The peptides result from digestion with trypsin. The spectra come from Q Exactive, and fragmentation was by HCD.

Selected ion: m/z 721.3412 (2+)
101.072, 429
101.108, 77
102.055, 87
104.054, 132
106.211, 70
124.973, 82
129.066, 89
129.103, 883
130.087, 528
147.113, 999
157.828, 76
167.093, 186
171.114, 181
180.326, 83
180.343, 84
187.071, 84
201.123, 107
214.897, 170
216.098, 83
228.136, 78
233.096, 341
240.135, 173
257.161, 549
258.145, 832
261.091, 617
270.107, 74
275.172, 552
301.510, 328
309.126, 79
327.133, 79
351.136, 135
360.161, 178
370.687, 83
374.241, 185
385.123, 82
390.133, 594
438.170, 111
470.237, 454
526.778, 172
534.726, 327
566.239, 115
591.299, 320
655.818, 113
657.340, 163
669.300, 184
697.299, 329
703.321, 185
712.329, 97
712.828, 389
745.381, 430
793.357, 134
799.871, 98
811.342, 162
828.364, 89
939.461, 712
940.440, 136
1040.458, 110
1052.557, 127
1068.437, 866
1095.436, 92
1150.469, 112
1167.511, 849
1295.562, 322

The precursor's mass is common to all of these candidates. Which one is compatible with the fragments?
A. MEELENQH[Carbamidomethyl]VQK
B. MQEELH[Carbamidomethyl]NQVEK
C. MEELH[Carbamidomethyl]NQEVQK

MEELH[Carbamidomethyl]NQEVQK, option C. Matches (b and y ions) = 15 for A, 3 for B and 18 for C.

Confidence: probable, 90%
Peak labels: 101.07 [immonium Q], 101.11 [immonium K], 102.06 [immonium E], 104.05 [immonium M], 129.10 [y1-H2O], 130.09 [y1-NH3], 147.11 [y1], 228.14 [int. VQ], 233.10 [a2], 257.16 [y2-H2O], 258.15 [y2-NH3], 261.09 [b2], 275.17 [y2], 374.24 [y3], 390.13 [b3], 470.24 [y7²⁺], 526.78 [y8²⁺], 534.73 [b8²⁺], 591.30 [y9²⁺], 655.82 [y10²⁺], 669.30 [a5], 697.30 [b5], 712.33 [p-H2O²⁺], 712.83 [p-NH3²⁺], 745.38 [y6], 811.34 [b6], 939.46 [y7], 1052.56 [y8], 1068.44 [b8], 1167.51 [b9], 1295.56 [b10]